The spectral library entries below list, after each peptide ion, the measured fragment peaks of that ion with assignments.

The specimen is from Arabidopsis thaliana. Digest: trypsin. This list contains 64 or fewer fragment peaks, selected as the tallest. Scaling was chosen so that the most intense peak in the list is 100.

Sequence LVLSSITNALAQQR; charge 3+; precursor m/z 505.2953
173.129;4 = internal LS-CO
175.118;16 = y1
183.113;8 = internal LS-H2O
185.164;49 = a2
193.097;5
200.102;5 = internal AQ
200.138;5
201.123;16 = internal LS
213.159;31 = b2
215.138;6 = internal IT
216.098;6 = internal TN
270.143;9
303.177;6 = y2
308.181;8 = y5(2+)
326.241;5 = b3
405.738;7
418.994;10
431.236;31 = y3
469.705;5
485.248;6 = y4-NH3
488.314;16
502.273;100 = y4
517.190;6
534.250;6
590.625;5
602.340;7
615.359;52 = y5
652.341;5
655.341;5
686.396;16 = y6
687.389;11
800.438;24 = y7
899.522;16 = b9
901.490;18 = y8
911.521;7
Confidence: very high